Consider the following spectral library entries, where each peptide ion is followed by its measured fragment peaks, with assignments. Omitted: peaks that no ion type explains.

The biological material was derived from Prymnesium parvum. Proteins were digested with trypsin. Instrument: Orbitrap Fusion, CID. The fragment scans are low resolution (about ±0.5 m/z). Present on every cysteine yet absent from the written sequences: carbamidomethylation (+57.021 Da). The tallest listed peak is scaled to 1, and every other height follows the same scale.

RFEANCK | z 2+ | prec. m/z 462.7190
	147.13;0.21 <y1>
	289.17;0.11 <y2-H2O>
	304.15;0.06 <b2>
	307.22;0.30 <y2>
	421.29;0.08 <y3>
	433.22;0.38 <b3>
	434.13;0.08 <b3 13C>
	454.22;1.00 <precursor-H2O^2>
	492.26;0.21 <y4>
	493.13;0.06 <y4 13C>
	504.24;0.22 <b4>
	505.23;0.06 <b4 13C>
	618.37;0.55 <b5>
	619.31;0.25 <b5 13C>
	751.33;0.08 <y6-NH3>
	761.28;0.06 <b6-NH3>
	778.39;0.35 <b6>
	779.34;0.22 <b6 13C>
Probability: 99%

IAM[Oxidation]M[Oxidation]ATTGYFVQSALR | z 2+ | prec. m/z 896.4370
	359.28;0.09 <y3>
	446.33;0.43 <y4>
	522.32;0.07 <a5>
	550.26;0.17 <b5>
	574.38;0.54 <y5>
	633.21;0.29 <b6-H2O>
	651.29;0.16 <b6>
	656.35;0.23 <y6-NH3>
	673.48;0.50 <y6>
	734.39;0.27 <b7-H2O>
	752.31;0.09 <b7>
	791.52;0.07 <b8-H2O>
	795.53;0.10 <y14-H2O^2>
	804.36;0.38 <y14^2>
	809.36;0.22 <b8>
	820.51;0.81 <y7>
	839.82;0.07 <y15^2>
	887.42;0.45 <precursor-H2O^2>
	972.47;0.24 <b9>
	983.55;0.45 <y8>
	1040.56;1.00 <y9>
	1101.59;0.10 <b10-H2O>
	1119.47;0.28 <b10>
	1141.62;0.85 <y10>
	1218.59;0.36 <b11>
	1242.71;0.83 <y11>
	1313.72;0.27 <y12>
	1346.66;0.26 <b12>
	1460.72;0.18 <y13>
	1617.80;0.16 <b15>
Probability: 99%

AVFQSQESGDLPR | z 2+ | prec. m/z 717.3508
	272.25;1.00 <y2>
	318.15;0.15 <b3>
	385.30;0.51 <y3>
	446.28;0.11 <b4>
	500.32;0.12 <y4>
	533.29;0.16 <b5>
	557.34;0.30 <y5>
	632.32;0.86 <y11^2>
	644.37;0.56 <y6>
	645.33;0.11 <y6 13C>
	661.22;0.18 <b6>
	708.31;0.59 <precursor-H2O^2>
	772.39;0.07 <b7-H2O>
	773.44;0.51 <y7>
	774.38;0.21 <y7 13C>
	790.36;0.35 <b7>
	791.52;0.06 <b7 13C>
	877.41;0.18 <b8>
	878.36;0.08 <b8 13C>
	901.45;0.32 <y8>
	934.53;0.07 <b9>
	988.50;0.69 <y9>
	989.37;0.18 <y9 13C>
	1031.43;0.12 <b10-H2O>
	1049.50;0.26 <b10>
	1050.39;0.17 <b10 13C>
	1116.56;0.24 <y10>
	1117.56;0.09 <y10 13C>
	1144.65;0.15 <b11-H2O>
	1145.49;0.11 <b11-H2O 13C>
	1162.55;0.77 <b11>
	1163.50;0.44 <b11 13C>
	1263.51;0.10 <y11>
Probability: 99%